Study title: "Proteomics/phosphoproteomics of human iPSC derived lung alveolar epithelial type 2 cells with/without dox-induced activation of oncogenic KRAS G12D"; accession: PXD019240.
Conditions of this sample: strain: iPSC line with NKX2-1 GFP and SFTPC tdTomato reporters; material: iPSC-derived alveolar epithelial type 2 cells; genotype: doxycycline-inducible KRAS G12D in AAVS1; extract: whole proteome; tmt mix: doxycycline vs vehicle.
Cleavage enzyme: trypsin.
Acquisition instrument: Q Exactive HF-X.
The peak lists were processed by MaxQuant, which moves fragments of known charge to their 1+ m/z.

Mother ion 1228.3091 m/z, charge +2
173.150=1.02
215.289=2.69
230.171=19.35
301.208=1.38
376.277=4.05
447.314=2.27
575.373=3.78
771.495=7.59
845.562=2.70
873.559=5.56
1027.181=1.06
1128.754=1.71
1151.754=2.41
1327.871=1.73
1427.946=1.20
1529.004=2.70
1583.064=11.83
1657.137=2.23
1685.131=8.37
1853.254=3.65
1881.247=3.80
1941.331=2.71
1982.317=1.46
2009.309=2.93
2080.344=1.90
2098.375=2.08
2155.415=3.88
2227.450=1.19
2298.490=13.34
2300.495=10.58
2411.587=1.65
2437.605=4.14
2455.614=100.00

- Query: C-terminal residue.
  Lysine [K].

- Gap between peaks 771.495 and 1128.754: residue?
  Subtraction gives 357.259, which matches the residue mass of lysine (K) with a TMT 6/10/11-plex tag (357.258).

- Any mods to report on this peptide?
  Yes. To report: a TMT 6/10/11-plex tag on the N-terminus, a TMT 6/10/11-plex tag on K5, a TMT 6/10/11-plex tag on K7, a TMT 6/10/11-plex tag on K8 and a TMT 6/10/11-plex tag on K14.

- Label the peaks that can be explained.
  * 376.277 = y1 +K(tmt)
* 447.314 = y2 +A
* 575.373 = y4 +GA
* 771.495 = y6 +PV
* 1128.754 = y7 +K(tmt)
* 1583.064 = y9 +PK(tmt)
* 2155.415 = y13
* 301.208 = b1 +(tmt)-A
* 873.559 = b5
* 1327.871 = b7 +PK(tmt)
* 1685.131 = b8 +K(tmt)
* 1881.247 = b10 +PV
* 2009.309 = b12 +GA
* 2080.344 = b13 +A
* 845.562 = a5
* 1657.137 = a8
* 1853.254 = a10
* 2455.614 = precursor
* 230.171 = intact tag

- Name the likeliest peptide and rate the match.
  1) (tmt)-AGGTK(tmt)PK(tmt)K(tmt)PVGAAK(tmt), 99%

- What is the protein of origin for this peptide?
  Histone H1.2 (H1-2, P16403), residues 123 to 136.